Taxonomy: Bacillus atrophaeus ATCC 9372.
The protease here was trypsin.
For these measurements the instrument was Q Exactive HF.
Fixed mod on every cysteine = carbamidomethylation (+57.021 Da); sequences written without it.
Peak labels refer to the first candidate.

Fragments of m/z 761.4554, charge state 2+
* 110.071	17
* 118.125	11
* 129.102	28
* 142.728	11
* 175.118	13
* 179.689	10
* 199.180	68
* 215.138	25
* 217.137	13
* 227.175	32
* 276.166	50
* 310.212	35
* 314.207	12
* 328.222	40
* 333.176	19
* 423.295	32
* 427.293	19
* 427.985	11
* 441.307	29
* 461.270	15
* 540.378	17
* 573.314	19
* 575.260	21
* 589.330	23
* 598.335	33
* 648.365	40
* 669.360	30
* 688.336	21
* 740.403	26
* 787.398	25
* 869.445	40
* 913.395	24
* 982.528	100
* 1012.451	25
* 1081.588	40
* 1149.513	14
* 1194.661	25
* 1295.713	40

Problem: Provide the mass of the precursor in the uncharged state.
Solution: 1520.896 Da, which is the difference m/z − 1.00728 multiplied by 2.

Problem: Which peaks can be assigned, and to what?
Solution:
m/z 333.176: y3+ +EGK
m/z 461.270: y4+ +K
m/z 598.335: y5+ +H
m/z 669.360: y6+ +A
m/z 740.403: y7+ +A
m/z 869.445: y8+ +E
m/z 982.528: y9+ +I
m/z 1081.588: y10+ +V
m/z 1194.661: y11+ +L
m/z 1295.713: y12+ +T
m/z 648.365: y12++
m/z 227.175: b2+ +LI
m/z 328.222: b3+ +T
m/z 441.307: b4+ +L
m/z 540.378: b5+ +V
m/z 129.102: y1-H2O+
m/z 589.330: y11-NH3++
m/z 310.212: b3-H2O+
m/z 423.295: b4-H2O+
m/z 199.180: a2+
m/z 215.138: int. IT
m/z 314.207: int. TLV
m/z 427.293: int. ITLV
m/z 110.071: immonium H

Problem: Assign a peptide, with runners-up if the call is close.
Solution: LITLVIEAAHKEGK
Posterior probability: 99%

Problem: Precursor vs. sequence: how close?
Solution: Using the theoretical m/z of 761.4536, one obtains an error of +2.4 ppm.